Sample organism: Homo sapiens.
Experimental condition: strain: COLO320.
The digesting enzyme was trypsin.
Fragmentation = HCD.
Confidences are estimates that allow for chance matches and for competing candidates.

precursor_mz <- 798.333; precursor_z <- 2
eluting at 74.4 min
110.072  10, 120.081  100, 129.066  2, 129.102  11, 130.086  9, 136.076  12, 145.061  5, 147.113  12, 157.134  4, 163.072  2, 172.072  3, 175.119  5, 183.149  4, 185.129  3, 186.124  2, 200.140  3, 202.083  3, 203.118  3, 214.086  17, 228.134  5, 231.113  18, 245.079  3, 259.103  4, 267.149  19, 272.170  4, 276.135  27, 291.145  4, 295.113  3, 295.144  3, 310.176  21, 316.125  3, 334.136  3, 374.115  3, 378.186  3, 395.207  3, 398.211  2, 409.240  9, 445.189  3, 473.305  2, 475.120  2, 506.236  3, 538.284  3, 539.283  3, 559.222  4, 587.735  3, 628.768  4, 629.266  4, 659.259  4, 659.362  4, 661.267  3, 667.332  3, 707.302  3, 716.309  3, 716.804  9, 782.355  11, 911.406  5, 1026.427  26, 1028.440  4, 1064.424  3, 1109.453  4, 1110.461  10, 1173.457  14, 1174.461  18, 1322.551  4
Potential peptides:
1. GAFFM[Oxidation]DEDEEVYK (confidence 99%)
Modified residues: oxidation on M5
Theoretical neutral mass: 1594.6497 Da
Bond coverage: 11 of 12
From protein: Microfibrillar-associated protein 1 (MFAP1, P55081)
Position in protein: 345-357
Annotation:
147.11 y1
310.18 y2
409.24 y3
538.28 y4
667.33 y5
782.36 y6
911.41 y7
1026.43 y8
1173.46 y9
129.07 b2
276.14 b3
129.10 y1-H2O
130.09 y1-NH3
506.24 b5-CH4SO
245.08 DE internal
267.15 FF-CO internal
295.11 FM[Oxidation] internal
295.14 FF internal
120.08 F immonium
136.08 Y immonium
1174.46 y9 13C